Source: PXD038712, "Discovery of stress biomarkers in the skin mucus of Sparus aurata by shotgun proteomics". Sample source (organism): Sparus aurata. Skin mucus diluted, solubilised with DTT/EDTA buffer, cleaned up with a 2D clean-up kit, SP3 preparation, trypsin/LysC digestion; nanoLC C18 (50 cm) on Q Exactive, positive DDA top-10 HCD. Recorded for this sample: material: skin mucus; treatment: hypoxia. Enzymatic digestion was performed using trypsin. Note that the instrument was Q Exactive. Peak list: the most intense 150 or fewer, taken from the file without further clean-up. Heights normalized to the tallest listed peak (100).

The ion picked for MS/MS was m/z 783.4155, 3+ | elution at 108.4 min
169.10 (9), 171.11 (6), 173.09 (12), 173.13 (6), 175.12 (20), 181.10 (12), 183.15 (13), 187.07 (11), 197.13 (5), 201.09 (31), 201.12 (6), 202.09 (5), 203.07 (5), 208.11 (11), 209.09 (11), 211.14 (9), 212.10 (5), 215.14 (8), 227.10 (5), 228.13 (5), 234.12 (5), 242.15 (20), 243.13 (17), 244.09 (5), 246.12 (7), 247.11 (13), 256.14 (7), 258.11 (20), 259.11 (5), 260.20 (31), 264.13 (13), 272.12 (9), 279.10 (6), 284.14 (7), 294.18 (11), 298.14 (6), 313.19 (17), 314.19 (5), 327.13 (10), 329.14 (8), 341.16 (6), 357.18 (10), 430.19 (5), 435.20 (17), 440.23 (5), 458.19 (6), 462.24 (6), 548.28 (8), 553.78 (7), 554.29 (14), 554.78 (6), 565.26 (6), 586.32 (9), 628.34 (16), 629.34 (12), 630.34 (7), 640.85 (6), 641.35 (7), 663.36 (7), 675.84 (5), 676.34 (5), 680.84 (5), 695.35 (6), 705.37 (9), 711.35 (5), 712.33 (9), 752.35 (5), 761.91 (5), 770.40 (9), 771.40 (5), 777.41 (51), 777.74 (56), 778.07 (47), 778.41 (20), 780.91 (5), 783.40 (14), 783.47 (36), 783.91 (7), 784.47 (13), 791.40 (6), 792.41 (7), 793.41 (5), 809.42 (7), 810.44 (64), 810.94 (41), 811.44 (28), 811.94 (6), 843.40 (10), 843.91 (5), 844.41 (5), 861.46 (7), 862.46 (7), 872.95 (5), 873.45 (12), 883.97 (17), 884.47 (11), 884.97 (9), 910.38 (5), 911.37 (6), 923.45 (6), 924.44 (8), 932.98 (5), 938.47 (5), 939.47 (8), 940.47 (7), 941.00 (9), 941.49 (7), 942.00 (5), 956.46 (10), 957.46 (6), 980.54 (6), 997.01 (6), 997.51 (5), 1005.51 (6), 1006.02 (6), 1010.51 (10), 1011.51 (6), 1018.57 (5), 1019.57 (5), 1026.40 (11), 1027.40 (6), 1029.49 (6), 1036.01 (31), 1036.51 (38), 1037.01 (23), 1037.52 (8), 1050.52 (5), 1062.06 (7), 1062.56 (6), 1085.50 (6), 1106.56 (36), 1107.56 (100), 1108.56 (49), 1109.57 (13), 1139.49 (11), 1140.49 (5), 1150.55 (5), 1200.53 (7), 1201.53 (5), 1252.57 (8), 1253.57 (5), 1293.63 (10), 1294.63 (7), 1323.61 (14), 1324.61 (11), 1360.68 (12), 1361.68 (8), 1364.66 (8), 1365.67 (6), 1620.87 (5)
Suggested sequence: QPLENFPIESGRPLPSPNDLK
Confidence: confident
Mods: none
Chemical formula: C105H166N28O33
Monoisotopic mass: 2347.2172 Da
Share of listed intensity explained: 39%
Bonds covered: 12 of 20
Source protein: 1-phosphatidylinositol 4,5-bisphosphate phosphodiesterase (PLCB4, A0A671TWL8)
Position in protein: 435-455
Protein's organism: Sparus aurata
Observed mass: 2347.225 Da
Stretches of unproven order: Q1-P2, S10-R12, P13-L14, P15-S16, P17-D19, L20-K21
Marked peaks: 208.11: b2-H2O, 209.09: b2-NH3, 260.20: y2, 327.13: int. PND, 357.18: int. LEN, 565.26: b5-NH3, 586.32: y5, 640.85: y12++, 641.35: y12++ isotope, 675.84: b12-H2O++, 676.34: b12-H2O++ isotope, 705.37: y13++, 711.35: b6-H2O, 712.33: b6-NH3, 761.91: y14++, 770.40: y7, 771.40: y7 isotope, 777.41: parent-H2O+++, 777.74: parent-H2O+++ isotope, 778.07: parent-H2O+++ 2nd isotope, 778.41: parent-H2O+++ 3rd isotope, 780.91: b14-H2O++, 810.44: y15++, 810.94: y15++ isotope, 811.44: y15++ 2nd isotope, 811.94: y15++ 3rd isotope, 872.95: b16-H2O++, 883.97: y16++, 884.47: y16++ isotope, 884.97: y16++ 2nd isotope, 941.00: y17++, 941.49: y17++ isotope, 942.00: y17++ 2nd isotope, 980.54: y9, 997.01: y18-NH3++, 997.51: y18-NH3++ isotope, 1005.51: y18++, 1006.02: y18++ isotope, 1036.01: b19-H2O++, 1036.51: b19-H2O++ isotope, 1037.01: b19-H2O++ 2nd isotope, 1037.52: b19-H2O++ 3rd isotope, 1050.52: b9-H2O, 1062.06: y19++, 1062.56: y19++ isotope